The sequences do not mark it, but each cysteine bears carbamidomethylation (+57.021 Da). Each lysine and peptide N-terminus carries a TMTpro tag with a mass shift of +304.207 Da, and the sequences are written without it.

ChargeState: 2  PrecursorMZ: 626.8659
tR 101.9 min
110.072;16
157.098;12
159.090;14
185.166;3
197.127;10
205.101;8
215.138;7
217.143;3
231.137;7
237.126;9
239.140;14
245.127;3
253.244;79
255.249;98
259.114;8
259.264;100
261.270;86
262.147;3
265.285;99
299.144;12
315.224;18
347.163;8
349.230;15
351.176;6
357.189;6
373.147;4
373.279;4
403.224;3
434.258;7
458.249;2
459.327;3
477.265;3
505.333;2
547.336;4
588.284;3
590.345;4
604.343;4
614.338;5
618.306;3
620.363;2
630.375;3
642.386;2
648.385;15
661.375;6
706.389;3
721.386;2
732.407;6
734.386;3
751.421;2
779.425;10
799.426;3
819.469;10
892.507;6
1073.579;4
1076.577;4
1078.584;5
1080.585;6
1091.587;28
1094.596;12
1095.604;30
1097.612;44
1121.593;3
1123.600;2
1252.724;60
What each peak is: 262.15: y2 +SR, 706.39: y6, 819.47: y7 +I, 434.26: b1 +E, 547.34: b2 +I, 648.39: b3 +T, 779.43: b4 +M, 892.51: b5 +L, 245.13: y2-NH3, 630.38: b3-H2O, 1252.72: p
Shortlist:
  EITMLVSR (probable, 90%)
Formula: C48[13C]7H98N12[15N]2O16S; Precursor error: -0.7 ppm; Bonds covered: 6 of 7; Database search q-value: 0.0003

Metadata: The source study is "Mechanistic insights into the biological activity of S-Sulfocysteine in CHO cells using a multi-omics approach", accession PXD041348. Origin (species): Cricetulus griseus. Sample conditions: run type: fraction series; strain: CHO-K1 GS; material: cells; extract: tryptic peptides, high pH reversed-phase fraction; fraction: fraction 3. Enzyme: trypsin. The spectra were recorded on timsTOF Pro.